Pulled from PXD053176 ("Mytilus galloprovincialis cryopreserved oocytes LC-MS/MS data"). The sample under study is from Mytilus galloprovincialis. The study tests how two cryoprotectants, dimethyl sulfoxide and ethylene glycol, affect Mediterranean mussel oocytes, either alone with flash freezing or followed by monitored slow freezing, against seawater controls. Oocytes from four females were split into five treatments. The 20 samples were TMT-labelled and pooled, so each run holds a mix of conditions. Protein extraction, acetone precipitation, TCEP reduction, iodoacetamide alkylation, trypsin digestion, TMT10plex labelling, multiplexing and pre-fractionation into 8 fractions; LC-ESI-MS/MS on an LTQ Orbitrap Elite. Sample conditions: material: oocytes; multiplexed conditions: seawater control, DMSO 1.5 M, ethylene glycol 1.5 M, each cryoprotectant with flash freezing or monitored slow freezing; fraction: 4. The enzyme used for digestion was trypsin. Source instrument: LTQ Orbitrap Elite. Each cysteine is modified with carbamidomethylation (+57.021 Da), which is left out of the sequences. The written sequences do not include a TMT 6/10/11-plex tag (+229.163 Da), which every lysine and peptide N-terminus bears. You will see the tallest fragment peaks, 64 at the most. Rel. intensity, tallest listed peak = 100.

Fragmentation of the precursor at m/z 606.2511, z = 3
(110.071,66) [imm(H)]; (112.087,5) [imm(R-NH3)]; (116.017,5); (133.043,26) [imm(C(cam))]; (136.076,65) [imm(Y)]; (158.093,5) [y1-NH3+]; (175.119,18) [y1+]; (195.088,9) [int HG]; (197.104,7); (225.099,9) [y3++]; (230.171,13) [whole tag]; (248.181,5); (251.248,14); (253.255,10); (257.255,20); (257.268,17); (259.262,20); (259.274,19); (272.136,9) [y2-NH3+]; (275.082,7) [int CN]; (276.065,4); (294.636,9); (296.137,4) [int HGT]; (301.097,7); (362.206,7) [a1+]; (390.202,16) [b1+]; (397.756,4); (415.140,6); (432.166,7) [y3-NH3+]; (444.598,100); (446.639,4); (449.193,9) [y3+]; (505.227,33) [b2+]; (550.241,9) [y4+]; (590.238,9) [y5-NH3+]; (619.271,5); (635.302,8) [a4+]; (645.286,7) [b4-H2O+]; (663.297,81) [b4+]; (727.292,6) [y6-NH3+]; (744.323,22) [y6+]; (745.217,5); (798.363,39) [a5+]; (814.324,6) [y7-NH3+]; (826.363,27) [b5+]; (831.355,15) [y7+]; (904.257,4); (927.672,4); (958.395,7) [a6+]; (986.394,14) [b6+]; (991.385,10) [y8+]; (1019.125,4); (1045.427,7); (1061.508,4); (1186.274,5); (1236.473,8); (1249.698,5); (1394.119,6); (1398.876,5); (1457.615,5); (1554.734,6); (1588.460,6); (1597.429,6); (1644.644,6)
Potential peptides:
  CDTGYCSHGTCNR [firm]
Backbone bonds with an ion: 9 of 12 | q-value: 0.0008 | Source protein: Uncharacterized protein (MGAL_10B058600, A0A8B6F3H4) | Protein's organism: Mytilus galloprovincialis | Residues whose order the peaks leave open: T3-G4, H8-G9, C11-N12